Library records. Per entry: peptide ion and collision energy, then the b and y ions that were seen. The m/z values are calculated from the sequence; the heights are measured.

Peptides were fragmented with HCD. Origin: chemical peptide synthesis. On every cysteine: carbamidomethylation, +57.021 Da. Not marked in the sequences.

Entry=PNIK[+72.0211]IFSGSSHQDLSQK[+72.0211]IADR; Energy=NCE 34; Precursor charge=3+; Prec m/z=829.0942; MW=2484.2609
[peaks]
> 175.119: 3828 <y1>
> 212.103: 10000 <b2>
> 290.146: 606 <y2>
> 325.187: 3770 <b3>
> 361.183: 1791 <y3>
> 474.267: 1108 <y4>
> 525.303: 3313 <b4>
> 638.387: 802 <b5>
> 674.383: 1320 <y5>
> 691.855: 1409 <y11^2>
> 735.371: 497 <y12^2>
> 742.362: 336 <b13^2>
> 798.904: 201 <b14^2>
> 802.442: 787 <y6>
> 807.398: 1344 <y14^2>
> 842.420: 362 <b15^2>
> 850.914: 2487 <y15^2>
> 889.474: 3457 <y7>
> 924.448: 4985 <y16^2>
> 980.990: 3982 <y17^2>
> 1002.558: 2688 <y8>
> 1081.048: 3096 <y18^2>
> 1117.585: 4102 <y9>
> 1137.590: 980 <y19^2>
> 1194.611: 479 <y20^2>
> 1245.643: 4409 <y10>
> 1382.702: 1182 <y11>
> 1469.734: 646 <y12>
> 1556.766: 496 <y13>
> 1613.788: 1052 <y14>
> 1700.820: 870 <y15>
> 1847.888: 788 <y16>
> 1960.972: 239 <y17>

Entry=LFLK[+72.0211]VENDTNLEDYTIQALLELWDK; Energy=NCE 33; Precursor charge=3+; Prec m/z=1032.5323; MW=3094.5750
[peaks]
> 147.113: 4807 <y1>
> 261.160: 1240 <b2>
> 262.140: 9893 <y2>
> 374.244: 593 <b3>
> 448.219: 1024 <y3>
> 561.303: 570 <y4>
> 574.360: 3855 <b4>
> 673.428: 495 <b5>
> 802.396: 828 <b13^2>
> 802.471: 10000 <b6>
> 916.514: 5894 <y7>
> 1031.541: 8252 <b8>
> 1246.631: 324 <b10>

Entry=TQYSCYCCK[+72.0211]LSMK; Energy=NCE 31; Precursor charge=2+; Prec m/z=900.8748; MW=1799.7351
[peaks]
> 147.113: 1302 <y1>
> 230.114: 10000 <b2>
> 278.153: 851 <y2>
> 365.185: 2120 <y3>
> 393.177: 1064 <b3>
> 478.269: 974 <y4>
> 480.209: 168 <b4>
> 640.240: 54 <b5>
> 678.385: 486 <y5>

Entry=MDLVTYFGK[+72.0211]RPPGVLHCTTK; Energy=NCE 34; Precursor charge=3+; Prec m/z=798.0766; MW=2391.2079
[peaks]
> 147.113: 7388 <y1>
> 247.075: 10000 <b2>
> 360.159: 7598 <b3>
> 509.239: 1720 <y4>
> 942.495: 7656 <b16^2>

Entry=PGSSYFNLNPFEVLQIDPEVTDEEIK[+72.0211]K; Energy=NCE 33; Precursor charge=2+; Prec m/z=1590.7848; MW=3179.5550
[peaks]
> 147.113: 268 <y1>
> 155.081: 589 <b2>
> 242.114: 1287 <b3>
> 329.146: 773 <b4>
> 347.229: 5088 <y2>
> 460.313: 2145 <y3>
> 492.209: 1043 <b5>
> 589.356: 1355 <y4>
> 639.277: 1794 <b6>
> 718.398: 1964 <y5>
> 753.320: 2732 <b7>
> 833.425: 1425 <y6>
> 866.404: 4475 <b8>
> 934.473: 2164 <y7>
> 980.447: 4182 <b9>
> 1033.541: 958 <y8>
> 1162.584: 381 <y9>
> 1224.568: 452 <b11>
> 1259.637: 10000 <y10>
> 1353.611: 836 <b12>
> 1374.663: 2483 <y11>
> 1487.748: 1104 <y12>
> 1827.959: 400 <y15>

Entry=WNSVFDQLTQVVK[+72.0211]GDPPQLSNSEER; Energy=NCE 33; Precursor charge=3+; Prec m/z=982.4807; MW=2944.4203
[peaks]
> 175.119: 2307 <y1>
> 301.130: 595 <b2>
> 304.162: 844 <y2>
> 388.162: 656 <b3>
> 520.236: 707 <y4>
> 578.783: 6348 <y10^2>
> 634.279: 705 <y5>
> 721.311: 1422 <y6>
> 834.395: 1215 <y7>
> 962.454: 953 <y8>
> 1059.506: 3135 <y9>
> 1156.559: 10000 <y10>
> 1156.572: 10000 <y20^2>
> 1156.582: 10000 <b20^2>
> 1271.586: 490 <y11>
> 1328.608: 2769 <y12>
> 1528.724: 561 <y13>

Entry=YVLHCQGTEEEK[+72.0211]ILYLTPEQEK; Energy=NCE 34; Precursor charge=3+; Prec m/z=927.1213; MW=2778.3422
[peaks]
> 147.113: 2527 <y1>
> 263.139: 567 <b2>
> 276.155: 665 <y2>
> 404.214: 1868 <y3>
> 513.282: 1124 <b4>
> 630.309: 10000 <y5>
> 731.357: 3645 <y6>
> 844.441: 2444 <y7>
> 846.441: 518 <y13^2>
> 858.393: 892 <b7>
> 1007.504: 2732 <y8>
> 1120.589: 2325 <y9>

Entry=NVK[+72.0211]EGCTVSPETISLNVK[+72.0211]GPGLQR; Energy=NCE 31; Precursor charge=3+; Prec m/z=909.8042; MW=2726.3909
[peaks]
> 175.119: 3506 <y1>
> 214.119: 1722 <b2>
> 285.672: 468 <y5^2>
> 303.178: 1460 <y2>
> 414.235: 4175 <b3>
> 414.240: 4175 <y7^2>
> 416.262: 854 <y3>
> 463.775: 23 <y8^2>
> 520.796: 53 <y9^2>
> 543.277: 1360 <b4>
> 570.336: 3535 <y5>
> 577.338: 533 <y10^2>
> 600.299: 1183 <b5>
> 620.854: 70 <y11^2>
> 627.357: 10000 <y6>
> 687.814: 39 <b12^2>
> 792.441: 97 <y14^2>
> 827.473: 5796 <y7>
> 840.968: 192 <y15^2>
> 926.542: 969 <y8>
> 960.445: 861 <b8>
> 1040.585: 3298 <y9>
> 1051.028: 1890 <b18^2>
> 1079.538: 362 <b19^2>
> 1093.068: 115 <y20^2>
> 1128.065: 182 <b20^2>
> 1153.669: 1444 <y10>
> 1240.701: 2756 <y11>
> 1353.785: 444 <y12>
> 1454.833: 174 <y13>
> 1574.737: 40 <b14>
> 1583.875: 45 <y14>
> 1680.928: 624 <y15>

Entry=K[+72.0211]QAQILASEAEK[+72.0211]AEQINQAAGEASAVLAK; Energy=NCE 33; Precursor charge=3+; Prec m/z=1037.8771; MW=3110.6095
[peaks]
> 147.113: 2883 <y1>
> 218.150: 5161 <y2>
> 329.182: 5488 <b2>
> 331.234: 5576 <y3>
> 377.727: 236 <b6^2>
> 400.219: 3618 <b3>
> 413.245: 506 <b7^2>
> 430.302: 2769 <y4>
> 501.340: 1593 <y5>
> 528.278: 4199 <b4>
> 556.801: 525 <b10^2>
> 588.372: 3245 <y6>
> 641.362: 5503 <b5>
> 659.409: 3496 <y7>
> 721.380: 900 <b12^2>
> 754.446: 3142 <b6>
> 756.899: 385 <b13^2>
> 788.451: 1108 <y8>
> 825.483: 3726 <b7>
> 845.473: 7871 <y9>
> 912.515: 769 <b8>
> 916.510: 8232 <y10>
> 941.991: 451 <b16^2>
> 987.547: 7646 <y11>
> 1041.557: 1547 <b9>
> 1098.561: 1903 <b19^2>
> 1112.595: 1586 <b10>
> 1115.605: 2522 <y12>
> 1229.648: 10000 <y13>
> 1241.637: 4277 <b11>
> 1342.733: 3228 <y14>
> 1441.753: 1324 <b12>
> 1470.791: 1586 <y15>
> 1512.790: 441 <b13>
> 1599.834: 1167 <y16>
> 1641.833: 435 <b14>
> 1670.871: 1017 <y17>
> 1769.892: 361 <b15>

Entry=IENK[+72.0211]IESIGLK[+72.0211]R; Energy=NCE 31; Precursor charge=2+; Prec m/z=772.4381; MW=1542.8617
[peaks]
> 175.119: 4973 <y1>
> 243.134: 7505 <b2>
> 375.235: 713 <y2>
> 400.213: 295 <b6^2>
> 488.319: 73 <y3>
> 545.341: 4451 <y4>
> 557.293: 2871 <b4>
> 594.353: 163 <y9^2>
> 658.425: 621 <y5>
> 745.457: 3198 <y6>
> 799.420: 595 <b6>
> 874.499: 10000 <y7>
> 886.452: 676 <b7>
> 987.583: 7954 <y8>
> 1056.557: 456 <b9>
> 1169.641: 291 <b10>
> 1187.699: 512 <y9>
> 1301.742: 1541 <y10>
> 1430.785: 58 <y11>

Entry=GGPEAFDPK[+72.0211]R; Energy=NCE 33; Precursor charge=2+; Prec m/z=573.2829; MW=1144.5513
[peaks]
> 115.050: 91 <b2>
> 175.119: 3958 <y1>
> 212.103: 1242 <b3>
> 341.146: 759 <b4>
> 375.235: 459 <y2>
> 412.183: 776 <b5>
> 472.288: 10000 <y3>
> 516.261: 1991 <y8^2>
> 587.315: 1697 <y4>
> 734.383: 4885 <y5>
> 805.420: 5269 <y6>
> 934.463: 2035 <y7>

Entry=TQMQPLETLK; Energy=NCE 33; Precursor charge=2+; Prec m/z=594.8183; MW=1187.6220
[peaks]
> 147.113: 5840 <y1>
> 230.114: 8677 <b2>
> 260.197: 2471 <y2>
> 350.716: 495 <y6^2>
> 361.154: 1725 <b3>
> 361.245: 2046 <y3>
> 490.287: 1187 <y4>
> 603.371: 705 <y5>
> 700.424: 10000 <y6>
> 828.483: 1040 <y7>
> 929.440: 3064 <b8>
> 959.523: 6943 <y8>